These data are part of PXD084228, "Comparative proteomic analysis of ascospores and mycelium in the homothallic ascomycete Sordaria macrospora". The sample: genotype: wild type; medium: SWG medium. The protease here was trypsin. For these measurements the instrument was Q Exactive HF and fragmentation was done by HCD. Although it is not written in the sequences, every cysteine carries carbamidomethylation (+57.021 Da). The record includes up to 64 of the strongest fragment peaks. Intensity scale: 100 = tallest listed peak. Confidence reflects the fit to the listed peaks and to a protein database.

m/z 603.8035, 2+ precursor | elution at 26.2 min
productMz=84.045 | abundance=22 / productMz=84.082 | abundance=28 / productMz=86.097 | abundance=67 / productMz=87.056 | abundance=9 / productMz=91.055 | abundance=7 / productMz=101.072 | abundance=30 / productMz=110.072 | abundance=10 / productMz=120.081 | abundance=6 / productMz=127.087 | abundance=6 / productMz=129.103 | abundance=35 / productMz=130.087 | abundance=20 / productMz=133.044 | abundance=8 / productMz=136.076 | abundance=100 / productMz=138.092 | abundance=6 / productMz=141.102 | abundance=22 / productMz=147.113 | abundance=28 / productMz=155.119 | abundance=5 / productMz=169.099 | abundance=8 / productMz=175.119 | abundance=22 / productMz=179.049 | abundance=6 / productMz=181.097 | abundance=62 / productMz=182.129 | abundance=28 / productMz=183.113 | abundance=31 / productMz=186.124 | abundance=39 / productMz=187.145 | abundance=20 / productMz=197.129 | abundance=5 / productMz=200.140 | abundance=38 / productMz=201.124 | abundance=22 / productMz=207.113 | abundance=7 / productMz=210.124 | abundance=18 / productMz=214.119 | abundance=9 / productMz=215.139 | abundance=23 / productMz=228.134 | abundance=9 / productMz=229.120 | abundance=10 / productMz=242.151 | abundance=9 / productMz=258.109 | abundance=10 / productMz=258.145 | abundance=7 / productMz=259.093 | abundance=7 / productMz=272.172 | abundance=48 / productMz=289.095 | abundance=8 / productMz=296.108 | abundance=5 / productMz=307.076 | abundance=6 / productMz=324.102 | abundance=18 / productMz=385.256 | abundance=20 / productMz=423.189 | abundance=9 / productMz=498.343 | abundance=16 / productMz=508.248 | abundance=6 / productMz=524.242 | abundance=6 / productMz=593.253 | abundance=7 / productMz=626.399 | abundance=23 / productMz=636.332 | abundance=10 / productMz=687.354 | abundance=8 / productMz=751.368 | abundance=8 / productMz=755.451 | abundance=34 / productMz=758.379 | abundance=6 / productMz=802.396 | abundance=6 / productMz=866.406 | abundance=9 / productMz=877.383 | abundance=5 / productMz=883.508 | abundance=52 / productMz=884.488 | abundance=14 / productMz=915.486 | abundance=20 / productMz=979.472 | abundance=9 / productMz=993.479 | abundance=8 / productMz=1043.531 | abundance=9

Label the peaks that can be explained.
- y1 +R, 175.119
- y2 +P, 272.172
- y3 +L, 385.256
- y4 +L, 498.343
- y5 +Q, 626.399
- y7 +QE, 883.508
- y8 +C, 1043.531
- b2 +YC, 324.102
- a2, 296.108
- immonium E-H2O, 84.045
- immonium L/I, 86.097
- immonium Q, 101.072
- immonium C(cam), 133.044
- immonium Y, 136.076

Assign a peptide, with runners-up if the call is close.
YCQEQLLPR 0.99

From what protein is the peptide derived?
glutaryl-CoA dehydrogenase (ETF) (SMACR_08739, A0A8S9A4F0), residues 71 to 79.